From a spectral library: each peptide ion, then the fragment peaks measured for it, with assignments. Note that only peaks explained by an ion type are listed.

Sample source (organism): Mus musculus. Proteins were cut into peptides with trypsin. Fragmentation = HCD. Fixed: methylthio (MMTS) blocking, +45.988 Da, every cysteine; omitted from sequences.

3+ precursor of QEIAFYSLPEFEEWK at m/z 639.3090
159.091	4	imm. W
173.128	3	int SL-CO
199.108	8	int PE-CO
201.123	2	int SL
227.103	12	int PE
258.108	8	b2
314.171	3	int EIA
333.192	11	y2
354.166	5	b3-NH3
371.193	9	b3
374.171	5	int PEF
406.161	5	int EFE
424.218	6	b4-H2O
425.202	10	b4-NH3
442.230	11	b4
444.224	4	y3-H2O
462.235	5	y3
482.724	59	y7²⁺
503.212	6	int PEFE
511.251	7	int FYSL
561.305	2	a5
571.286	7	b5-H2O
572.271	5	b5-NH3
589.298	11	b5
591.277	5	y4
632.258	13	int PEFEE
738.345	23	y5
752.360	5	b6
818.334	6	int PEFEEW
821.380	13	b7-H2O
839.395	8	b7
849.377	4	y6-H2O
867.386	17	y6
964.440	100	y7
1164.564	2	y9
Est. probability: 99%

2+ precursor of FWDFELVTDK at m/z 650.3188
102.055	7	imm. E
120.081	100	imm. F
129.103	12	y1-H2O
130.087	7	y1-NH3
147.113	19	y1
159.092	27	imm. W
173.129	8	int VT-CO
201.124	3	int VT
215.140	4	int EL-CO
217.083	5	int TD
243.134	3	int EL
262.140	8	y2
263.103	7	int DF
277.119	3	int FE
302.114	6	int WD
306.161	47	a2
334.157	21	b2
363.188	26	y3
390.203	2	int FEL
392.146	17	int DFE
449.184	10	b3
462.257	18	y4
505.232	15	int DFEL
568.269	4	y9-NH3²⁺
575.342	14	y5
704.385	11	y6
851.456	20	y7
966.482	81	y8
1152.555	12	y9
Est. probability: 99%

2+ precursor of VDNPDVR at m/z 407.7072
175.119	24	y1
187.108	22	a2
213.087	6	int PD
215.103	27	b2
230.077	4	int DN
243.637	14	y4²⁺
274.187	100	y2
311.135	9	b3-H2O
329.146	4	b3
389.213	6	y3
469.241	4	y4-NH3
486.267	44	y4
583.285	7	y5-NH3
600.311	54	y5
698.311	5	y6-NH3
715.337	58	y6
Est. probability: 99%

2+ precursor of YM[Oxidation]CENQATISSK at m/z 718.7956
147.113	11	y1
234.145	15	y2
247.108	23	b2-CH4SO
311.106	33	b2
321.177	49	y3
434.261	18	y4
460.103	8	b3
535.308	19	y5
605.268	5	y11-CH4SO²⁺
606.347	21	y6
637.266	7	y11²⁺
686.797	19	prec-CH4SO²⁺
734.406	10	y7
848.447	23	y8
977.489	18	y9
1108.474	8	y10-H2O
1126.485	100	y10
1209.525	6	y11-CH4SO
Est. probability: 99%